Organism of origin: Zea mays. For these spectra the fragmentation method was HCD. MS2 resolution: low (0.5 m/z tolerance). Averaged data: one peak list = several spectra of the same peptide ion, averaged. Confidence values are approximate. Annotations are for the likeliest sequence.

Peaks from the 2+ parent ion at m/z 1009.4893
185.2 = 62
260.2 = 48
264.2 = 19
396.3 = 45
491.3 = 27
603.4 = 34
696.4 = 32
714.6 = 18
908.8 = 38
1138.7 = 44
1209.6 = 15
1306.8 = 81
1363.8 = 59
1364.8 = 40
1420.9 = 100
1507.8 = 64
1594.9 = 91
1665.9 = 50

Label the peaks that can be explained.
185.2 [b2], 260.2 [y2], 264.2 [b3-H2O], 396.3 [a5], 603.4 [y5], 714.6 [y6-NH3], 908.8 [y18-H2O++], 1138.7 [y9], 1209.6 [y10], 1306.8 [y11], 1363.8 [y12], 1364.8 [y12 iso1], 1420.9 [y13], 1507.8 [y14], 1594.9 [y15], 1665.9 [y16]

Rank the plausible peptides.
1. PSPAASSGGPAYDEQITELK: 98%

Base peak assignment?
What appears at m/z 1420.9 is y13, namely the last 13 residues (GGPAYDEQITELK), charge 1+.